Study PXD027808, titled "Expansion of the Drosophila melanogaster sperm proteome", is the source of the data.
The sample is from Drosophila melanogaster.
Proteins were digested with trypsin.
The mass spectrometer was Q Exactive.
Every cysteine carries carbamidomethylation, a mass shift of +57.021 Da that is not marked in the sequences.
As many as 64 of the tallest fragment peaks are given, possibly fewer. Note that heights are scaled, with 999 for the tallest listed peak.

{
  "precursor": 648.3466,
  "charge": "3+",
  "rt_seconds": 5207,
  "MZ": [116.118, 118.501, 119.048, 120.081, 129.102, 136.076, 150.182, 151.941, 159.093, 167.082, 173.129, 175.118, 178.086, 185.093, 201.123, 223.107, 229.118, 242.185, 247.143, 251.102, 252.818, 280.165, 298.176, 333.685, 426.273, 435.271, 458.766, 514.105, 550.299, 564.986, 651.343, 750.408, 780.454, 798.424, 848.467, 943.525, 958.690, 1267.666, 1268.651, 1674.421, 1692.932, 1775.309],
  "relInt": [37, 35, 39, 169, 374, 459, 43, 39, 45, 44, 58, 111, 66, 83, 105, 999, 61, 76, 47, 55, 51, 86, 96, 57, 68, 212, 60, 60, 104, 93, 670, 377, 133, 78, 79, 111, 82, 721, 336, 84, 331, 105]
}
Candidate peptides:
* SYPSLKPLGSYVTDFLR | near certain
Calculated monoisotopic mass: 1942.0200 Da
Mass error: -1.1 ppm
Intensity explained: 72%
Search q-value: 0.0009
Protein match: Dynein axonemal heavy chain 7 (Dhc36C, A0A6H2EJG3)
Species: Drosophila melanogaster
Order taken from the database: S1-Y2, P3-K6, P7-G9, S10-Y11, F15-L16
Ion assignments: 175.118 [y1]; 435.271 [y3]; 550.299 [y4]; 651.343 [y5]; 750.408 [y6]; 1267.666 [y11]; 1692.932 [y15]; 564.986 [y15^3]; 251.102 [b2]; 943.525 [b9]; 223.107 [a2]; 167.082 [int(PS-18)]; 173.129 [int(SL-28)]; 185.093 [int(PS)]; 201.123 [int(SL)]; 242.185 [int(LK)]; 280.165 [int(PSL-18)]; 298.176 [int(PSL)]; 426.273 [int(PSLK)]; 120.081 [imm F]; 136.076 [imm Y]